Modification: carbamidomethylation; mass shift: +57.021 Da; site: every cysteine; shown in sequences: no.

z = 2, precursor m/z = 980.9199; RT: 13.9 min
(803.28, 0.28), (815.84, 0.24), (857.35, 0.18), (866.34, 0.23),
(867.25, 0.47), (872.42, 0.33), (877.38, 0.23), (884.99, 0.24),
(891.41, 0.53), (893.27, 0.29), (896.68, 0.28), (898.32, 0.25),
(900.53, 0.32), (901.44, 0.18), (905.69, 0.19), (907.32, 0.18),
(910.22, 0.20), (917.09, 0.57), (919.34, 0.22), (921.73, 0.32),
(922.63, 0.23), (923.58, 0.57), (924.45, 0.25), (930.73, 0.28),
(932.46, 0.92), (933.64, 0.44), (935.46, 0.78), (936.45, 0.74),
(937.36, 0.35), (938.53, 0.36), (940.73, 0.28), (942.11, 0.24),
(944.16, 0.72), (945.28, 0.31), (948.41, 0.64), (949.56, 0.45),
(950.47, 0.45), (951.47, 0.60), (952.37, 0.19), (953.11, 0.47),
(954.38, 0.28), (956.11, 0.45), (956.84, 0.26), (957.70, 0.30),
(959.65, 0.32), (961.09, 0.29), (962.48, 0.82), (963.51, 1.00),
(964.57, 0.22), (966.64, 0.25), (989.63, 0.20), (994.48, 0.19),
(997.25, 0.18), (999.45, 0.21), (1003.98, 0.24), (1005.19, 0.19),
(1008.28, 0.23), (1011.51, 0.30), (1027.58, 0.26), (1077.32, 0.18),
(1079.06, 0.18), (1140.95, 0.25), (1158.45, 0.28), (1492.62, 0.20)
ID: unidentified
Precursor neutral mass: 1959.825 Da

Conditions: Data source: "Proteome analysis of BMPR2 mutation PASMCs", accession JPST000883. The sample material stems from Mus musculus. Conditions of this sample: material: pulmonary artery smooth muscle cells; genotype: BMPR2 mutant, PERK conditional knockout; treatment: hypoxia. Cleavage enzyme: trypsin. The measurements were made on Orbitrap Fusion ETD. MS2 resolution: low (0.5 m/z tolerance).